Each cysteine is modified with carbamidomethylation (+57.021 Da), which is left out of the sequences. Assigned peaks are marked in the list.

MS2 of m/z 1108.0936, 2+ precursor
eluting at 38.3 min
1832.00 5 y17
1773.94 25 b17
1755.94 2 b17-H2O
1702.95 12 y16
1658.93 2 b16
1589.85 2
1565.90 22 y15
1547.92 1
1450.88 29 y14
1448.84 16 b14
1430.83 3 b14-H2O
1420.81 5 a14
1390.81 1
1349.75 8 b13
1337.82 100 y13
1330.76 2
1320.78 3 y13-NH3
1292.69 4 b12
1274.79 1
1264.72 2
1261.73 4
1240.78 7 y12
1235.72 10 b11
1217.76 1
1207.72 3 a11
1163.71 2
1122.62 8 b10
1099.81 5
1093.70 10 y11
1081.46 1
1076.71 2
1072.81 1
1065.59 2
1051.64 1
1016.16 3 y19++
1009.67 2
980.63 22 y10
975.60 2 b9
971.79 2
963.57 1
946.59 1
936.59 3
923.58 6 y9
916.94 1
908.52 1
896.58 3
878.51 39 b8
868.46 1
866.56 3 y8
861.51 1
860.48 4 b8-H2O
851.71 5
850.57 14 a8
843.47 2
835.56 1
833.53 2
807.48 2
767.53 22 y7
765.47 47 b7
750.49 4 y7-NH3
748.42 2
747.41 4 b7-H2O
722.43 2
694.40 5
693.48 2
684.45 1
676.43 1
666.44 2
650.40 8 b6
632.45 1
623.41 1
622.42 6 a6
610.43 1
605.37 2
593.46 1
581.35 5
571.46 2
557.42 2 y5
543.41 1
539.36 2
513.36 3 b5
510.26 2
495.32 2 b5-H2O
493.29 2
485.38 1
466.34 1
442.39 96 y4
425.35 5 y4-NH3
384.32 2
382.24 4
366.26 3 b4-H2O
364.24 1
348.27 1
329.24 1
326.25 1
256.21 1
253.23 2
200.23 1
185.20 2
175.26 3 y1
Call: ALAQEHDLPFLGGVPLDPAVR
Assignment confidence: near certain, 99%
Competing matches: none in contention
Precursor mass error: -3.2 ppm
Intensity explained: 83%
Bonds covered: 15 of 20
Observed mass: 2214.173 Da

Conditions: The sample: run type: fraction series; organism: Candidatus Nanohaloarchaeum antarcticus with Halorubrum lacusprofundi (enrichment co-culture); material: cells (whole cell protein extract); extract: SDS-PAGE gel slice, in-gel trypsin digest; fraction: gel slice below 52 kDa. Proteins were digested with trypsin. Spectrometer: Orbitrap Fusion Lumos. Low-resolution MS/MS; allow 0.5 m/z on fragment masses.